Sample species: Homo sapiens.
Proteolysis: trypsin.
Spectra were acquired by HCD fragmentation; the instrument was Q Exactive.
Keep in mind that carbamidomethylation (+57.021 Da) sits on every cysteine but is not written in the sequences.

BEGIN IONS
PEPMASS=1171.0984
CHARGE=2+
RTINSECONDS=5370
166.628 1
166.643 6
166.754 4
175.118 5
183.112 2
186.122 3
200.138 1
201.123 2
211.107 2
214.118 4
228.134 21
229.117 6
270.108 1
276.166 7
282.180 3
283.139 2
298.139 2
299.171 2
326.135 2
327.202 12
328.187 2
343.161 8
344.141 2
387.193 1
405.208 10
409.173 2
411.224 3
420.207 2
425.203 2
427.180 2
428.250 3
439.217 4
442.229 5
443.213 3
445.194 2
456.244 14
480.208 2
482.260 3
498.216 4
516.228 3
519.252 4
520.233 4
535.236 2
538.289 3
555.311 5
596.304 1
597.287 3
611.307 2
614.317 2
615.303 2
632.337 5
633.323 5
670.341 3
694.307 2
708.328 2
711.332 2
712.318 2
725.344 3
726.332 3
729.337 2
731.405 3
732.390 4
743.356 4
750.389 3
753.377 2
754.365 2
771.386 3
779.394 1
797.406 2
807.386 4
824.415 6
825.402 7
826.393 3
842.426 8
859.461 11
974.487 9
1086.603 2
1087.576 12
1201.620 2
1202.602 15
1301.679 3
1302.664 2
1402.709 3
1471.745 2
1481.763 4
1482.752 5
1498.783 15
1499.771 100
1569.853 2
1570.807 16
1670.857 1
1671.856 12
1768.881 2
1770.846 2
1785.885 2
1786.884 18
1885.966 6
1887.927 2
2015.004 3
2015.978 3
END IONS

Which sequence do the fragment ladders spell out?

Precursor neutral mass is 2340.182 Da (m/z 1171.0984, charge state 2+).

y series read C-terminus first; origin at water plus a proton (19.018):
y1 175.118: +156.100 = R
y2 276.166: +101.048 = T
y3 405.208: +129.042 = E
y4 519.252: +114.044 = N
y5 632.337: +113.085 = L/I
y6 731.405: +99.068 = V
y7 859.461: +128.056 = Q
y8 974.487: +115.026 = perhaps D
y9 1087.576: +113.089 = L/I
y10 1202.602: +115.026 = D
y11 1301.679: +99.077 = V
y12 1402.709: +101.030 = T
y13 1499.771: +97.062 = P
y14 1570.807: +71.036 = A
y15 1671.856: +101.049 = T
y16 1786.884: +115.028 = D
y17 1885.966: +99.082 = V
y18 2015.004: +129.038 = E
From the last y ion up to MH+: 326.19 = an unread stretch

For the b series, read from the N-terminus and start from a proton (1.007):
b2 228.134: +227.127 = a mass that would fit A + R, or L/I + N, or Q + V
b3 327.202: +99.068 = V
b4 456.244: +129.042 = E
b5 555.311: +99.067 = V
b6 670.341: +115.030 = D
b7 771.386: +101.045 = T
b8 842.426: +71.040 = A
b? 1482.752: +640.326 = an unread stretch

So far the sequence reads [227.127 Da]VEVDTAPTVDL[115.026 Da]QVLNETR, with masses in place of the unread parts. Each L may be isoleucine.

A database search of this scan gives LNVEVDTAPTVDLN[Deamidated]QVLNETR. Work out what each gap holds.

227.127 Da is LN, whose residues add up to 227.127.
115.026 Da is N[Deamidated], whose residues add up to 115.027.
Total: 2340.181 Da calculated, 2340.182 Da from the precursor.

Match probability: 98%
Peak labels: y1 at 175.118, y2 at 276.166, y3 at 405.208, y4 at 519.252, y5 at 632.337, y6 at 731.405, y7 at 859.461, y8 at 974.487, y9 at 1087.576, y10 at 1202.602, y11 at 1301.679, y12 at 1402.709, y13 at 1499.771, y13²⁺ at 750.389, y14 at 1570.807, y15 at 1671.856, y16 at 1786.884, y17 at 1885.966, y18 at 2015.004, b2 at 228.134, b3 at 327.202, b4 at 456.244, b5 at 555.311, b6 at 670.341, b7 at 771.386, b8 at 842.426, b14 at 1482.752, y3-H2O at 387.193, y5-H2O at 614.317, y5-NH3 at 615.303, y13-H2O at 1481.763, y16-H2O at 1768.881, b2-NH3 at 211.107, b4-NH3 at 439.217, b5-NH3 at 538.289, b7-H2O at 753.377, b7-NH3 at 754.365, b8-H2O at 824.415, b8-NH3 at 825.402, a2 at 200.138, a4 at 428.250, int. TV-H2O at 183.112, int. NV-CO at 186.122, int. TV at 201.123, int. NV at 214.118, int. VE at 229.117, int. VEV at 328.187, int. NVE at 343.161, int. NVEV at 442.229, int. VEVD at 443.213, int. EVDT at 445.194